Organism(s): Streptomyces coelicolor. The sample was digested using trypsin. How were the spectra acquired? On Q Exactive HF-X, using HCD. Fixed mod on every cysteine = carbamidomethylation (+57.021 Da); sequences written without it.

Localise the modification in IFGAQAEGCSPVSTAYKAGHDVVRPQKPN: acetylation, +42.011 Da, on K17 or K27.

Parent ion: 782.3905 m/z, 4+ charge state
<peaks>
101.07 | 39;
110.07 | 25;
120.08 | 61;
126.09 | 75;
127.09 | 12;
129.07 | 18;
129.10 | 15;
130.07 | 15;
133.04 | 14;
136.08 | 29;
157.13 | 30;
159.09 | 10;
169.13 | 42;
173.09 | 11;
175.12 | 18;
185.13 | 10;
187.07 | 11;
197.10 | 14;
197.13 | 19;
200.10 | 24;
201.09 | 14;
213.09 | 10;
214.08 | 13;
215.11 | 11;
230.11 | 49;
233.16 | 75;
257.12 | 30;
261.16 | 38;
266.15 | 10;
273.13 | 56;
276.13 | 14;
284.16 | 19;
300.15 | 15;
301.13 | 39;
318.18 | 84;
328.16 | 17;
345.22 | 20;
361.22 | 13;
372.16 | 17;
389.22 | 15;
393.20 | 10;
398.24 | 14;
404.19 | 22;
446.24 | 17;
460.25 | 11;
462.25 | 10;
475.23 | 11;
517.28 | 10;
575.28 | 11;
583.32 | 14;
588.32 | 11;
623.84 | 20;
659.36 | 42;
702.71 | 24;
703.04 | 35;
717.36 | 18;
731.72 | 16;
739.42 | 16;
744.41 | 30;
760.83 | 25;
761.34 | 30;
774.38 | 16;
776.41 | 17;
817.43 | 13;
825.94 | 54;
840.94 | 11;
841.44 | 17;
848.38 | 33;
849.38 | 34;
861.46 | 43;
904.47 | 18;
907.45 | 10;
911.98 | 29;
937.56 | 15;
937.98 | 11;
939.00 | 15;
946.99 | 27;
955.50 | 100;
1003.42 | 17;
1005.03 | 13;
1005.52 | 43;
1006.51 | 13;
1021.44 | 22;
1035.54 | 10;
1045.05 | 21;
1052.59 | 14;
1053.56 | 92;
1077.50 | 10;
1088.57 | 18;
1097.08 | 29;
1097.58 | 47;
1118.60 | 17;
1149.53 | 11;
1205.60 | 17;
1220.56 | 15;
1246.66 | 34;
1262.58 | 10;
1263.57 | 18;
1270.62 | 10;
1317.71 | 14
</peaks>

The evidence from y11^2 at 623.84, y12^2 at 659.36 and y11 at 1246.66 fits K17 and not K27. K17 bears the modification, and the peptide is IFGAQAEGCSPVSTAYK[+42.0106]AGHDVVRPQKPN.

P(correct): 99%
Fragment annotation:
- y17^2, 955.50
- y19^2, 1053.56
- b3, 318.18
- immonium K(ac)-17, 126.09
- a2, 233.16
- immonium F, 120.08
- y14^2, 825.94
- y2, 230.11
- y20^2 isotope, 1097.58
- y15^2, 861.46
- y12^2, 659.36
- internal PV-28, 169.13
- immonium Q, 101.07
- b2, 261.16
- y19^3 isotope, 703.04
- y11, 1246.66
- internal GAQ, 257.12
- y13^2, 744.41
- y16^2, 911.98
- y20^2, 1097.08
- immonium Y, 136.08
- y17-17^2, 946.99
- immonium H, 110.07
- y19^3, 702.71
- internal AQ, 200.10
- b10, 1021.44
- internal FGAQ, 404.19
- y19-17^2, 1045.05
- y11^2, 623.84
- internal PV, 197.13
- internal SPV, 284.16
- y20-17^2, 1088.57
- internal GA, 129.07
- b7, 717.36
- b10-18, 1003.42
- y22^2, 1205.60
- internal GAQA, 328.16
- y6, 739.42
- b8, 774.38
- y20^3, 731.72
- y8, 937.56
- b4, 389.22
- y12, 1317.71
- y9, 1052.59
- immonium C(cam), 133.04
- internal FGA, 276.13
- internal AE, 201.09
- y5, 583.32
- y14-17^2, 817.43
- a4, 361.22
- y18^2, 1005.03
- b6, 588.32
- internal TA, 173.09
- internal EG, 187.07
- y2-17, 213.09
- internal SPV-18, 266.15
- b5, 517.28